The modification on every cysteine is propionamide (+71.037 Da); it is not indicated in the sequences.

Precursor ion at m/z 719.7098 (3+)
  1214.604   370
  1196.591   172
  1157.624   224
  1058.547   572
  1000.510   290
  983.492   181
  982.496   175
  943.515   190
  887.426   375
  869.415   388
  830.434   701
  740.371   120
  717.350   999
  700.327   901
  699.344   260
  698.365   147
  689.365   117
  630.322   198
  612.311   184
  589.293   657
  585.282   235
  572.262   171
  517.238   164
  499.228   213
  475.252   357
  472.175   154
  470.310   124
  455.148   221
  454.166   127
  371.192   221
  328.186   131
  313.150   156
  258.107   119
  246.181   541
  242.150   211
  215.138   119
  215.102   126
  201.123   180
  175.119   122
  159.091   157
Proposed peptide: AGTTWIQEIVDLIQNGGDVK
P(correct): 99%
Other possibilities: none found
Mods: none; Matched intensity: 86%; Source protein: Sulfotransferase (LOC100300896, A0AAA9RW31); Protein positions: 51-70; Protein's organism: Bos taurus
Assignments:
159.091 imm W
215.102 int(VD)
242.150 int(IQ)
246.181 y2
258.107 int(QE)
313.150 b4-H2O
328.186 int(IVD)
371.192 int(IQE)
475.252 y5
499.228 b5-H2O
517.238 b5
572.262 y6-NH3
589.293 y6
612.311 b6-H2O
630.322 b6
699.344 y7-H2O
700.327 y7-NH3
717.350 y7
740.371 b7-H2O
830.434 y8
869.415 b8-H2O
887.426 b8
943.515 y9
982.496 b9-H2O
983.492 b9-NH3
1000.510 b9
1058.547 y10
1157.624 y11
1196.591 b11-H2O
1214.604 b11

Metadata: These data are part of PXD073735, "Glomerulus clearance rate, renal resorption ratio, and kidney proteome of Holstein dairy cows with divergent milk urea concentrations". Sample organism: Bos taurus. Recorded for this sample: strain: German Holstein; material: kidney cortex and medulla; medium: total mixed ration, 15% crude protein. The protein sample was treated with trypsin for digestion. Which instrument? Q Exactive HF.